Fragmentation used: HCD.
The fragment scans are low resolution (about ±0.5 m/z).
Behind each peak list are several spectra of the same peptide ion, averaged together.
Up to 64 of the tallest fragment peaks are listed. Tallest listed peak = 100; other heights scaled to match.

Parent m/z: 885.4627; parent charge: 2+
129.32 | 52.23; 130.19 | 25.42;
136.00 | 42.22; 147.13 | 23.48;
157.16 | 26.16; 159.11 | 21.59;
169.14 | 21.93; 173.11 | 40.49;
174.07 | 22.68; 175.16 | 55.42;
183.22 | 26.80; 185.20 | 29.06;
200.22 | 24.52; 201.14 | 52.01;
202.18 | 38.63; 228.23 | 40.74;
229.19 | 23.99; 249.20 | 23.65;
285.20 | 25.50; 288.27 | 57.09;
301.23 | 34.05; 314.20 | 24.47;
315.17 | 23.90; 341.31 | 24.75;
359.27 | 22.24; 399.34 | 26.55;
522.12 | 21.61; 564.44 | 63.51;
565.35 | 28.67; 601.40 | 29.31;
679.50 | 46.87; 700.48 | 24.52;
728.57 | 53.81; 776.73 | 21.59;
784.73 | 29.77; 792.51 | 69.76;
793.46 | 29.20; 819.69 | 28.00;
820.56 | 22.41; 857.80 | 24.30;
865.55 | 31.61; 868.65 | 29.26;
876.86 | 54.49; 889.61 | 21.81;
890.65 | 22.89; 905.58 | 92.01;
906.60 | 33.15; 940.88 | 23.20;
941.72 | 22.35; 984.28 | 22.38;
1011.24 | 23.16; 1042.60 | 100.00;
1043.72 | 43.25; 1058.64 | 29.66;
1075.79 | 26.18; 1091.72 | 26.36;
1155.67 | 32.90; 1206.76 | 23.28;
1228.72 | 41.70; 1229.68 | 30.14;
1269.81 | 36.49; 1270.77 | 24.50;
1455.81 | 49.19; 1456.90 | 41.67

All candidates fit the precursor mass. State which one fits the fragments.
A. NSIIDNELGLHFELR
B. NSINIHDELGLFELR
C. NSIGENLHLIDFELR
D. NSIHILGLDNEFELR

The answer is C. The number of matched b and y ions is 10 for A, 12 for B, 18 for C and 10 for D.

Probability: 0.99
Fragment matches: 157.16 y1-H2O, 175.16 y1, 185.20 b2-NH3, 288.27 y2, 399.34 y3-H2O, 522.12 y8++, 564.44 y4, 565.35 y4 M+1, 679.50 y5, 728.57 y12++ or b7, 792.51 y6, 793.46 y6 M+1, 819.69 y14-H2O++, 865.55 b8, 876.86 precursor-H2O++, 905.58 y7, 906.60 y7 M+1, 1042.60 y8, 1043.72 y8 M+1, 1091.72 b10, 1155.67 y9, 1206.76 b11, 1269.81 y10, 1270.77 y10 M+1, 1455.81 y12, 1456.90 y12 M+1